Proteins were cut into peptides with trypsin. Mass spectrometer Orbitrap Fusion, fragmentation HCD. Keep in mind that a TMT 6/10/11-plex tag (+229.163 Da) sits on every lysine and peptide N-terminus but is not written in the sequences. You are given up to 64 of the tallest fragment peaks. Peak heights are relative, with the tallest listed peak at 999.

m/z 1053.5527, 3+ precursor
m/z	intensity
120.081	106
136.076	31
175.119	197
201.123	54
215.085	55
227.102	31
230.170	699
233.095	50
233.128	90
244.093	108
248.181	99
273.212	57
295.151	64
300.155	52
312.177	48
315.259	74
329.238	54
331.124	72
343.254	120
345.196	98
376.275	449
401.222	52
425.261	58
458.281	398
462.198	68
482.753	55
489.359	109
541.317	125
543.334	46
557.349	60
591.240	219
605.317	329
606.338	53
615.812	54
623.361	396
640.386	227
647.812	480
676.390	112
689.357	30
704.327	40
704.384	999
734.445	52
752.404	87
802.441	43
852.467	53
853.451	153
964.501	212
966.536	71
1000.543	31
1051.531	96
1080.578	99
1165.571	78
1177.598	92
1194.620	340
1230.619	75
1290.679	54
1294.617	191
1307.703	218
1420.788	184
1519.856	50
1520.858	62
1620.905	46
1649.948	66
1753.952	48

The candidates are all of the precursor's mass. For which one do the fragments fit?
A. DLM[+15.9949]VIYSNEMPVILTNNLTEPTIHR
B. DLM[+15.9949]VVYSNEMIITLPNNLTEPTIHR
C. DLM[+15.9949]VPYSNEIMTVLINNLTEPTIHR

Answer: C, DLM[+15.9949]VPYSNEIMTVLINNLTEPTIHR. For the b and y ions, the match counts are 14 for A, 13 for B and 21 for C.

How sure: 99%
Fragment assignments:
136.076: imm(Y)
175.119: y1
201.123: int TV
215.085: int MT-H2O
227.102: int EP
230.170: cleaved tag
233.095: int MT
244.093: int NE
295.151: y2-NH3
312.177: y2
331.124: int SNE
345.196: b1
425.261: y3
458.281: b2
462.198: int PYSN
541.317: b3-CH4SO
591.240: int PYSNE
605.317: b3
606.338: y5-NH3
623.361: y5
640.386: b4-CH4SO
676.390: a4
704.327: int PYSNEI
704.384: b4
752.404: y6
802.441: y14-NH3^2
853.451: y7
964.501: b6
966.536: y8
1051.531: b7
1080.578: y9
1165.571: b8
1177.598: y10-NH3
1194.620: y10
1230.619: b9-CH4SO
1290.679: y11-NH3
1294.617: b9
1307.703: y11
1420.788: y12
1519.856: y13
1520.858: y13 isotope
1620.905: y14